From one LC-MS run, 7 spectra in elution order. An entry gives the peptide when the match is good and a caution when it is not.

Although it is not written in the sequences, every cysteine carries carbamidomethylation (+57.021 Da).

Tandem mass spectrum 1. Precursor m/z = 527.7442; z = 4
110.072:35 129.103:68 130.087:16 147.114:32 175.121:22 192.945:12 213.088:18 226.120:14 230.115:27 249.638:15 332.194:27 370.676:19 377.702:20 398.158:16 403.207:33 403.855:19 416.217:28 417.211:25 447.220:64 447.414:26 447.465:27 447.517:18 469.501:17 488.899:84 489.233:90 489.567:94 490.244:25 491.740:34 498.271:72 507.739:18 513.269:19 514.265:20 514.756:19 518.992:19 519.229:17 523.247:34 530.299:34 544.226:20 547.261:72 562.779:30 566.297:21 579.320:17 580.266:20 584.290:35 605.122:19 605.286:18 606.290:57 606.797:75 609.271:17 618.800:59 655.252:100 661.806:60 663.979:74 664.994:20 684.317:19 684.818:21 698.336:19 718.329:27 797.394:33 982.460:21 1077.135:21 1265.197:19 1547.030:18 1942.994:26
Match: MEHEQIETQGQVNHN(+0.98)GQK (very likely)
Matched intensity: 31%
Precursor neutral mass: 2106.948 Da
Peak labels: b5 655.252, y10-NH3++ 547.261, y1-H2O 129.103, y4 447.220, y12-H2O++ 661.806, y11++ 606.290, immonium H 110.072, parent-H2O++++ 523.247, y9++ 491.740, y7 797.394, y1 147.114, y3 332.194, y9 982.460, y1-NH3 130.087

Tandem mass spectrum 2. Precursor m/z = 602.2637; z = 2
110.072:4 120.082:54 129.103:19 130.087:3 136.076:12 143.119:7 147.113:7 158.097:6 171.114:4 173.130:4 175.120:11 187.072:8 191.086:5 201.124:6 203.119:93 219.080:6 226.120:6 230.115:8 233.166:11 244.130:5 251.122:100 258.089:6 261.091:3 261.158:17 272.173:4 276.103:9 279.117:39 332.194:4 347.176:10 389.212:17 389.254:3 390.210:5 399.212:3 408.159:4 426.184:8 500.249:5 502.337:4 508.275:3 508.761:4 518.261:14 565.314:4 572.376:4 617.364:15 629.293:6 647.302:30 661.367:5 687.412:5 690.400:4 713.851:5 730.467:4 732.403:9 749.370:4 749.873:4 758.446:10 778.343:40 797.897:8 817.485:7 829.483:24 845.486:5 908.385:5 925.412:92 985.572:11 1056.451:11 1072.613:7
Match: FMFMEEGANK (near certain)
Matched intensity: 57%
Precursor neutral mass: 1202.513 Da
Peak labels: a2 251.122, y8 925.412, immonium F 120.082, y7 778.343, b2 279.117, y6 647.302, y1-H2O 129.103, y2 261.158, y4 389.212, y5 518.261, y9 1056.451, internal-EG 187.072, b3 426.184, y1 147.113, y6-H2O 629.293, y2-NH3 244.130, y8-NH3 908.385, y5-H2O 500.249, y3 332.194, internal-FME 408.159, y1-NH3 130.087, internal-ME 261.091

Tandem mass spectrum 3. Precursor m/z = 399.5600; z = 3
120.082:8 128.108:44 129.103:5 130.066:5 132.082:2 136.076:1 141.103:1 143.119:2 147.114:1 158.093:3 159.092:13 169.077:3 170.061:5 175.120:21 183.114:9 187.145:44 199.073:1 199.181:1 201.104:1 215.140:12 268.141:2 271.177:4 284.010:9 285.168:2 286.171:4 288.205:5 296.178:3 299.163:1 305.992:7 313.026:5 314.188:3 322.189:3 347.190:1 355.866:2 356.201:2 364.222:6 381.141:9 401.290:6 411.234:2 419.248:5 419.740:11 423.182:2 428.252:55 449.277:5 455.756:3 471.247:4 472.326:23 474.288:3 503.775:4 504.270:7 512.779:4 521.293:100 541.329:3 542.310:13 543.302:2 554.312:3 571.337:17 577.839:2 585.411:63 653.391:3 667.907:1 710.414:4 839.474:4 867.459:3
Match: (+42.01)-LWQRPWLR (near certain)
Matched intensity: 51%
Precursor neutral mass: 1195.658 Da
Peak labels: y7++ 521.293, y6++ 428.252, a1 128.108, y1 175.120, y4 571.337, immonium W 159.092, y6-NH3++ 419.740, y5++ 364.222, y2 288.205, y2-NH3 271.177, y4++ 286.171, internal-WQR 471.247, y5-NH3 710.414, y7-NH3++ 512.779, a2 314.188, y4-NH3 554.312, y1-NH3 158.093, y3 474.288, internal-QR 285.168

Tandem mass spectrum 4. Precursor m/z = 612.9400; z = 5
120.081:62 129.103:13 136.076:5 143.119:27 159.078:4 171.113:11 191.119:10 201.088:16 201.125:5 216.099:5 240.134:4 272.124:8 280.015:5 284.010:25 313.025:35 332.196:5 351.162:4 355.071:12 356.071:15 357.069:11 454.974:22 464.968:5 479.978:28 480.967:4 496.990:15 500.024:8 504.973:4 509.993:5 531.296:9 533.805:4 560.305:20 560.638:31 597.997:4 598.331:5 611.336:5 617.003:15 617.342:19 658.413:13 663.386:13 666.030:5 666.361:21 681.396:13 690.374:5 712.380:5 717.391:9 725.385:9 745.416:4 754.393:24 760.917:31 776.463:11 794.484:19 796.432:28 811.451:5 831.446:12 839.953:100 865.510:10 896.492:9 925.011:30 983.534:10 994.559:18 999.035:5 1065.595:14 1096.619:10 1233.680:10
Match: (-17.03)-QKVQLTIAEAFGISASSLHLTKPTFFSR (near certain)
Matched intensity: 67%
Precursor neutral mass: 3059.664 Da
Peak labels: y15++ 839.953, immonium F 120.081, y15+++ isotope 560.638, y13++ 760.917, y17++ 925.011, y14++ 796.432, internal-GI-CO 143.119, y6 754.393, y15+++ 560.305, y10++ 617.342, b7 794.484, b9 994.559, internal-AE 201.088, y17+++ 617.003, b10 1065.595, b6-H2O 663.386, b6 681.396, y15-NH3++ 831.446, internal-GI 171.113, b7-H2O 776.463, y10 1233.680, b8 865.510, y9 1096.619, y8 983.534, y14+++ 531.296, y12++ 717.391, y16++ 896.492, internal-AEA 272.124, b11-NH3++ 598.331, b6-H2O++ 332.196, y18+++ 666.030, internal-IS 201.125, b2 240.134, internal-SA 159.078, y16+++ 597.997

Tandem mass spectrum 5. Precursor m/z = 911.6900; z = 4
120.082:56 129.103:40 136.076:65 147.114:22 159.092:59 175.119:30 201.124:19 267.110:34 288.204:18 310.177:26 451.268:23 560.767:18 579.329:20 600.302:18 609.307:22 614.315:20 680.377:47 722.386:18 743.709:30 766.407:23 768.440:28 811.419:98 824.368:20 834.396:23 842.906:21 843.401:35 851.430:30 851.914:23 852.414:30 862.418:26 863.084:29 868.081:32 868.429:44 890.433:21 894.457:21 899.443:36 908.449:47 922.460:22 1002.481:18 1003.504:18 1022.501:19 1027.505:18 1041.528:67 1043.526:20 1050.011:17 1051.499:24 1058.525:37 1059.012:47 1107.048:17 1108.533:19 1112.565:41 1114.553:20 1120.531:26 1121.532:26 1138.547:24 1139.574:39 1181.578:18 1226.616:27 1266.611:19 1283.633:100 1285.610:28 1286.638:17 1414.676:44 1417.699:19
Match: EHSLSKPYQGVGTGSSSLWN(+0.98)LMGNAMVMTQYIR (very likely); EHSLSKPYQ(+0.98)GVGTGSSSLWNLMGNAMVMTQYIR (long shot); EHSLSKPYQGVGTGSSSLWNLMGNAMVMTQYIR via the M+1 peak (long shot)
Matched intensity: 57%
Precursor neutral mass: 3642.731 Da
Peak labels under the best match: b12 1283.633, y6 811.419, y8 1041.528, immonium Y 136.076, immonium W 159.092, b20++ 1059.012, b18++ 908.449, y5 680.377, y12 1414.676, b25+++ 868.429, y9 1112.565, y18++ 1058.525, b18-H2O++ 899.443, b17-NH3++ 843.401, b2 267.110, y1 175.119, b17++ isotope 852.414, b11 1226.616, y20-H2O++ 1121.532, b17++ 851.914, y3 451.268, b17-H2O++ 842.906, y4 579.329, b24++ 1266.611, b29+++ 1022.501, internal-SL 201.124, y2 288.204, b20-H2O++ 1050.011, b21-NH3++ 1107.048

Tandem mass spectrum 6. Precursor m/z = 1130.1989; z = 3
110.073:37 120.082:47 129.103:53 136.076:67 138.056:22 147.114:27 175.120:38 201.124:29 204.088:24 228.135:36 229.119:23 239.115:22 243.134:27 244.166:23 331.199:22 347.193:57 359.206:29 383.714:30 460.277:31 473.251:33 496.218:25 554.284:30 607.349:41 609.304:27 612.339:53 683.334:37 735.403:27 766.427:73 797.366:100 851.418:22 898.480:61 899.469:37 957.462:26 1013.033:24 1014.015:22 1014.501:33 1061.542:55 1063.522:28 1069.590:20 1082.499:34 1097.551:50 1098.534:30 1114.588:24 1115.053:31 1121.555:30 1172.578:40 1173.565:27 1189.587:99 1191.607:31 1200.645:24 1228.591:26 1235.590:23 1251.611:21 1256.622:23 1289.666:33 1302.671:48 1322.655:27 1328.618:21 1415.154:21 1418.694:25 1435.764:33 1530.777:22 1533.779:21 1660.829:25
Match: LPDEVENPGMNSGM(+15.99)LEEDLIQYYQFLAEK (likely); LPDEVENPGM(+15.99)NSGMLEEDLIQYYQFLAEK (long shot)
Localization is not certain.
Precursor neutral mass: 3387.575 Da
Peak labels under the best match: b7 797.366, y9 1189.587, immonium Y 136.076, y7 898.480, y3 347.193, y8 1061.542, y1-H2O 129.103, y10 1302.671, immonium F 120.082, y5 607.349, y9-NH3 1172.578, b6 683.334, b10 1082.499, y4 460.277, b5 554.284, y6-H2O++ 359.206, y1 147.114, y6 735.403, y12 1530.777

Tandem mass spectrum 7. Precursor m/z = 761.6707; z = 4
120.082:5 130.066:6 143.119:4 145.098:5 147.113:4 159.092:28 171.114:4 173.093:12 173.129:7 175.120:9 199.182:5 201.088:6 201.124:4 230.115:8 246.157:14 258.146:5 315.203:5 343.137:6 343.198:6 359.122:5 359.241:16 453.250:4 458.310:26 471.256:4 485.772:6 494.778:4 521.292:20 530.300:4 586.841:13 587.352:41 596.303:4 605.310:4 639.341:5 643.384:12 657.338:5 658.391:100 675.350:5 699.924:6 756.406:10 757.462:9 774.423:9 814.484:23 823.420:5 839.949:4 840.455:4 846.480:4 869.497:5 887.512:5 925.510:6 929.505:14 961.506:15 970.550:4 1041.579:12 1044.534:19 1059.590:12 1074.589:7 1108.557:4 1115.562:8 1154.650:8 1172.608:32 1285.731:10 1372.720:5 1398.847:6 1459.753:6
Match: TAGLGAGFVLTALLLWSSLGADDGVAEVLAR (near certain)
Matched intensity: 78%
Precursor neutral mass: 3042.654 Da
Peak labels: y6 658.391, y5 587.352, y12 1172.608, immonium W 159.092, y4 458.310, y8 814.484, y10 1044.534, y3 359.241, y2 246.157, y9 929.505, b12-H2O 1041.579, b12 1059.590, b2 173.093, b9-H2O 756.406, y1 175.120, y7 757.462, b9 774.423, b3 230.115, b13-H2O 1154.650, y11 1115.562, internal-SL-CO 173.129, b4 343.198, internal-AE 201.088, y15 1459.753, b15 1398.847, y16++ 823.420, immonium F 120.082, internal-SLG 258.146, b10 887.512, a2 145.098, b10-H2O 869.497, a4 315.203, y14 1372.720, b8 675.350, b8-H2O 657.338, internal-GADD 359.122, b11-H2O 970.550, internal-GL 171.114, b6 471.256, b6-H2O 453.250, internal-SL 201.124, internal-GL-CO 143.119

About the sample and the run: Species sampled: Homo sapiens. For digestion, trypsin was used. Peptides were fragmented with HCD.